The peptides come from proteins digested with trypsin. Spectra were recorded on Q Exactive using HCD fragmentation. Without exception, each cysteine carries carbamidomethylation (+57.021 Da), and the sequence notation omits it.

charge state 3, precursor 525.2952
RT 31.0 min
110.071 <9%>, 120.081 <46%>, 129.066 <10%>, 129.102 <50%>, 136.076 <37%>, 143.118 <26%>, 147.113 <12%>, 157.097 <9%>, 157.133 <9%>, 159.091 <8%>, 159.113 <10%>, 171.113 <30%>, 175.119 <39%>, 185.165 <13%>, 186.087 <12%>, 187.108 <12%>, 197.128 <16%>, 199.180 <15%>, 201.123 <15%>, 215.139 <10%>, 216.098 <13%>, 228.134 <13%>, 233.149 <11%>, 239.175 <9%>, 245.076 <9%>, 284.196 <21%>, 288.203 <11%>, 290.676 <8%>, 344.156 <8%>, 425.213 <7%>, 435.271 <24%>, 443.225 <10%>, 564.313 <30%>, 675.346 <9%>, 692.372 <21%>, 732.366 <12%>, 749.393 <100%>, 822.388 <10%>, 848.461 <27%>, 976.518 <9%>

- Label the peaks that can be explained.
  175.119 → y1 +R
288.203 → y2 +L
435.271 → y3 +F
564.313 → y4 +E
692.372 → y5 +Q
749.393 → y6 +G
848.461 → y7 +V
976.518 → y9 +GA
171.113 → b2 +VA
284.196 → b3 +I
675.346 → y5-NH3
732.366 → y6-NH3
143.118 → a2
129.066 → GA internal
129.102 → VG-CO internal
157.097 → VG internal
186.087 → GQ internal
216.098 → GAS internal
228.134 → VGA internal
120.081 → immonium F

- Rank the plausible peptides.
  * VAIVGASGAVGQEFLR, high, 99%

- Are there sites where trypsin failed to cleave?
  None were missed.